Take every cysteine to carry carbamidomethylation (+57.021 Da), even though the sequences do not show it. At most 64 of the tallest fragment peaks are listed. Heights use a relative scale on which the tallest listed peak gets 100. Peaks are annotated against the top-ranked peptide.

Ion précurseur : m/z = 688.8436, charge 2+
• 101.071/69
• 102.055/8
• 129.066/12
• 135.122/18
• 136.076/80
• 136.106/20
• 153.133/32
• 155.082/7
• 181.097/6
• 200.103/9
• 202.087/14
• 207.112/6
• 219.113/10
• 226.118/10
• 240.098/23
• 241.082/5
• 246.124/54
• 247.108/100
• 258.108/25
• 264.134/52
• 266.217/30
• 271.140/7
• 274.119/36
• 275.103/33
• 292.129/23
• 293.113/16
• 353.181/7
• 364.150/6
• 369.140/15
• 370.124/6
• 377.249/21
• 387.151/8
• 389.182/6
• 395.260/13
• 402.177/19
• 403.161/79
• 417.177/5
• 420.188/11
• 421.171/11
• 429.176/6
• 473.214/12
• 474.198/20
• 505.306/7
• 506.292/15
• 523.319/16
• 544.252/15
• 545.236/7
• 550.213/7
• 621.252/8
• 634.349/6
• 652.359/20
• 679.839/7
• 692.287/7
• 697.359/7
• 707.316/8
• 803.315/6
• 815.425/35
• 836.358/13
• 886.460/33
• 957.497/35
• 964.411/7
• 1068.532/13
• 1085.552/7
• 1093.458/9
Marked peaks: 101.071 a1, 102.055 imm. E, 135.122 y1-18, 136.076 imm. Y, 136.106 y1-17, 153.133 y1, 200.103 internal QA, 240.098 internal EQ-18, 258.108 internal EQ, 264.134 a2, 266.217 y2, 271.140 internal QAA, 274.119 b2-18, 275.103 b2-17, 292.129 b2, 293.113 internal YE, 364.150 internal AYE, 369.140 internal EQE-18, 377.249 y3-18, 387.151 internal EQE, 395.260 y3, 402.177 b3-18, 403.161 b3-17, 420.188 b3, 421.171 internal YEQ, 473.214 b4-18, 474.198 b4-17, 505.306 y4-18, 506.292 y4-17, 523.319 y4, 544.252 b5-18, 545.236 b5-17, 550.213 internal YEQE, 634.349 y5-18, 652.359 y5, 679.839 parent-18(2+), 707.316 b6-18, 815.425 y6, 836.358 b7-18, 886.460 y7, 957.497 y8, 964.411 b8-18, 1068.532 y9-17, 1085.552 y9, 1093.458 b9-18
Putative IDs: {"QYQAAYEQELK[+6.0201]": "99%"}
Chemical formula: C55[13C]6H91N15O21 | Share of listed intensity explained: 77% | Backbone bonds with an ion: 9 of 10 | Source protein: Annexin A3 (Anxa3, O35639) | Precursor neutral mass: 1375.673 Da

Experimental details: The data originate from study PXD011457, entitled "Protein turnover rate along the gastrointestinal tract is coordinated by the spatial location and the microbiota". Organism of origin: Mus musculus. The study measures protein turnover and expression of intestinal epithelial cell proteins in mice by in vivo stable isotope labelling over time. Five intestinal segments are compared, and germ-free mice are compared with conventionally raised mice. Sample conditions: treatment: germ-free. Protease used: trypsin. MS/MS fragmentation: HCD.